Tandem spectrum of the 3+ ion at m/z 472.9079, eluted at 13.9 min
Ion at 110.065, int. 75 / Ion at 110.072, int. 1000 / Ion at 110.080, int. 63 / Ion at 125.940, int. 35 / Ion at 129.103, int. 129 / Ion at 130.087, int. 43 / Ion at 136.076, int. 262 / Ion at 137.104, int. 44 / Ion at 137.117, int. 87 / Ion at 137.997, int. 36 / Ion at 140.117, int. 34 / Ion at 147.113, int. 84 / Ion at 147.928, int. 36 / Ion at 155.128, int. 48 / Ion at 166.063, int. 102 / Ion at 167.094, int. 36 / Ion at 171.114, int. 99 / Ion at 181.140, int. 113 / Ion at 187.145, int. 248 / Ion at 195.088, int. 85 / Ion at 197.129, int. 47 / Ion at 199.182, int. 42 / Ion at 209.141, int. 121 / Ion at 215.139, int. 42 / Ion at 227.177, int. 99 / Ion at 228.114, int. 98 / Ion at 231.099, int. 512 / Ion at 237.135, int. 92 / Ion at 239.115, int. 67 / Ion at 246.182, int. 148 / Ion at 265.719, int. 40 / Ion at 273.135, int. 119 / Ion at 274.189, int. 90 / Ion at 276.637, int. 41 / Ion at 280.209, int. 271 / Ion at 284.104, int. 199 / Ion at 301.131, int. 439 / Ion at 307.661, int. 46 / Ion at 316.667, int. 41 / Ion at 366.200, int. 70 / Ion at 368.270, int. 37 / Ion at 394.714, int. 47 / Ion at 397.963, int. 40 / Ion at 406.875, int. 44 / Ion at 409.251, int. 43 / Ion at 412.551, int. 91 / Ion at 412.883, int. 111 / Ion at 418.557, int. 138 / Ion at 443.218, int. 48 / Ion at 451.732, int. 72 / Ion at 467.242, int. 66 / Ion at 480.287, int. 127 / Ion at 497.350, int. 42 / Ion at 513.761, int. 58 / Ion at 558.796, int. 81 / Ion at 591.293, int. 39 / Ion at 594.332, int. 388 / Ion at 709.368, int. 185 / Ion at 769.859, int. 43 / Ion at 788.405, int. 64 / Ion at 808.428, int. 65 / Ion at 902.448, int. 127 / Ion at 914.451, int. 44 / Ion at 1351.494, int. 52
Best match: YHTINGHNAEVR(+6) - confident
PTMs: a heavy SILAC label on R12
Theoretical neutral mass: 1415.7001 Da
Mass error: +1.2 ppm
Explained intensity: 54%
Bond coverage: 10 of 11
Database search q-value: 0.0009
Source protein: Heterogeneous nuclear ribonucleoproteins A2/B1 (HNRNPA2B1, P22626)
Protein positions: 174-185
Taxon: Homo sapiens
Precursor neutral mass: 1415.702 Da
Peak annotations: {"Imm-H": 110.072, "Imm-Y": 136.076, "GH-CO internal": 167.094, "y1": 181.140, "TI-CO internal": 187.145, "GH internal": 195.088, "TI-H2O internal": 197.129, "TI internal": 215.139, "HT internal": 239.115, "a2": 273.135, "y2": 280.209, "b2": 301.131, "y6²⁺": 366.200, "y7²⁺": 394.714, "y3": 409.251, "y11³⁺": 418.557, "y8-NH3²⁺": 443.218, "y8²⁺": 451.732, "y4": 480.287, "y10²⁺": 558.796, "y5": 594.332, "y7": 788.405, "y8": 902.448}

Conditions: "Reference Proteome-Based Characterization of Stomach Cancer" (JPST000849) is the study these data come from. Sample organism: Homo sapiens. Recorded for this sample: strain: SNU-16; material: cells; health: stomach cancer; fraction: fraction 6. The digestion used trypsin. Acquired on Q Exactive with HCD.